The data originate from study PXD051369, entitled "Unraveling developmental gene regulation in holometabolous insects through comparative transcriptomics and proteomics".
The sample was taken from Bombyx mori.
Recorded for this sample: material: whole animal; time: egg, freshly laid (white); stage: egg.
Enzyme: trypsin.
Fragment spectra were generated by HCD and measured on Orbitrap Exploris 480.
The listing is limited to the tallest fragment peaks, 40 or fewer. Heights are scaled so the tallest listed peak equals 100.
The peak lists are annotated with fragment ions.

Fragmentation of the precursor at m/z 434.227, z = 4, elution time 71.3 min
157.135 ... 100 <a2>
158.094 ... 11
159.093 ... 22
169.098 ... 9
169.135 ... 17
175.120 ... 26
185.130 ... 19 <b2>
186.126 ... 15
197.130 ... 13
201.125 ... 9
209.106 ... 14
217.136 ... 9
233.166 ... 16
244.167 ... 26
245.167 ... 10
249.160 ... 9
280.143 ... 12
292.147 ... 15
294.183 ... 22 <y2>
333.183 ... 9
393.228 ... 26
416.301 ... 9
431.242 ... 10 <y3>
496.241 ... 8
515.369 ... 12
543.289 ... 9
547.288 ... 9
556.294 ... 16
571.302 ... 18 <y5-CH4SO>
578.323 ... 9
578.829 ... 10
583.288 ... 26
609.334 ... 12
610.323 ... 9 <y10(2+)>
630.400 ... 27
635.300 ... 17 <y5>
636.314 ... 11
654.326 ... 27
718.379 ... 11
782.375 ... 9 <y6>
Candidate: ALQSDLRAPFGM[Oxidation]HFK, 90%
PTMs: oxidation on M12
Theoretical neutral mass: 1732.8719 Da
Taxon: Bombyx mori
Observed mass: 1732.879 Da
Stretches of unproven order: A1-L2, Q3-D5, L6-P9, G11-M12, F14-K15